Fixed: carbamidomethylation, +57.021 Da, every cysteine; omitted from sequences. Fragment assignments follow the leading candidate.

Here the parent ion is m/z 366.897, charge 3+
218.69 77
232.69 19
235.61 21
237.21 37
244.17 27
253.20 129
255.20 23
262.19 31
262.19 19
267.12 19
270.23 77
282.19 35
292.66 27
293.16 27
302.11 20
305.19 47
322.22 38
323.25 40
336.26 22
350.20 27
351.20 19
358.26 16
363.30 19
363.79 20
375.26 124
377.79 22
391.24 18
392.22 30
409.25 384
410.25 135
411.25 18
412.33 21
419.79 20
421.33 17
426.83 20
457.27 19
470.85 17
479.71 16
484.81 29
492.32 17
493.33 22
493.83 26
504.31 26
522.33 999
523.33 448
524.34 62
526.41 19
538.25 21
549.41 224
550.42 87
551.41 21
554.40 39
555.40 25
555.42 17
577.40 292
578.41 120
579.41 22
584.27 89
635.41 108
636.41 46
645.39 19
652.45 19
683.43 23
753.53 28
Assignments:
522.33 → y4
523.33 → y4 M+1
409.25 → y3
577.40 → b5
549.41 → a5
410.25 → y3 M+1
578.41 → b5 M+1
635.41 → y5
270.23 → b2
305.19 → y2-17
636.41 → y5 M+1
322.22 → y2
392.22 → y3-17
350.20 → b3-17
493.33 → y8^2+
Rank 1: LRPPIISRF (prob. 99%)
PTMs: none
Formula: C52H87N15O11
Calculated monoisotopic mass: 1097.6709 Da
Cleavages seen: 6 of 8
Source protein: Retinoschisin (RS1, O15537)
Precursor neutral mass: 1097.669 Da

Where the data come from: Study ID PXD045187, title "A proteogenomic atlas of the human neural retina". The sample was obtained from Homo sapiens. Conditions of this sample: material: neural retina; clinical group: healthy (no visual impairment). Protease for the digest: chymotrypsin. Note that the instrument was timsTOF Pro 2. Fragment m/z values are accurate only to about 0.5.